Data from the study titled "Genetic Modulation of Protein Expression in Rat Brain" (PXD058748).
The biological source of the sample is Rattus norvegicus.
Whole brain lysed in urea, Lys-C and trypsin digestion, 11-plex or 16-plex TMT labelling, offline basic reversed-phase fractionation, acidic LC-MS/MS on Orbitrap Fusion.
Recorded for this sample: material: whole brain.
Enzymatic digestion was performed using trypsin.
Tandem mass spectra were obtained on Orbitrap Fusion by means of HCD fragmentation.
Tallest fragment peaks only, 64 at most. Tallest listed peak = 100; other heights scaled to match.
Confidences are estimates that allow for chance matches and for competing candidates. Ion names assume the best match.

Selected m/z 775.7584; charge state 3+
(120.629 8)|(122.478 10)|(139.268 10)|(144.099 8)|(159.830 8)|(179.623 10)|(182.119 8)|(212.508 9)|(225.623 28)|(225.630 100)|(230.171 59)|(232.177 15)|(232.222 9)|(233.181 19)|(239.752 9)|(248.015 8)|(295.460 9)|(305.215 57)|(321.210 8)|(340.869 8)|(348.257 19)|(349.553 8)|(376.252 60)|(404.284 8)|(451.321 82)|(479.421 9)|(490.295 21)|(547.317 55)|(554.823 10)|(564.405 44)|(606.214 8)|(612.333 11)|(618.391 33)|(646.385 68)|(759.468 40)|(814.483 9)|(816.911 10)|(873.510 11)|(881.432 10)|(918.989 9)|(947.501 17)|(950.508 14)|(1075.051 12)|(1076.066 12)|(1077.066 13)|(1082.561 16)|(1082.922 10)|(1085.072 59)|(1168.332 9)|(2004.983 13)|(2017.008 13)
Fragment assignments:
y1+	451.321
y2+	564.405
b1+	376.252
b2+	490.295
b3+	547.317
b4+	646.385
b5+	759.468
b6+	873.510
b12++	816.911
b13++	881.432
a1+	348.257
a4+	618.391
tag ion	305.215
Rank 1: (+304.21)-ANGVLNTEDREEEIK(+304.21)
Confidence: firm
Formula: C86[13C]14H167N23[15N]4O35; Monoisotopic mass: 2324.2469 Da; Mass error: +2.8 ppm; Share of listed intensity explained: 46%; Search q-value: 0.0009; Residues whose order the peaks leave open: T7-E12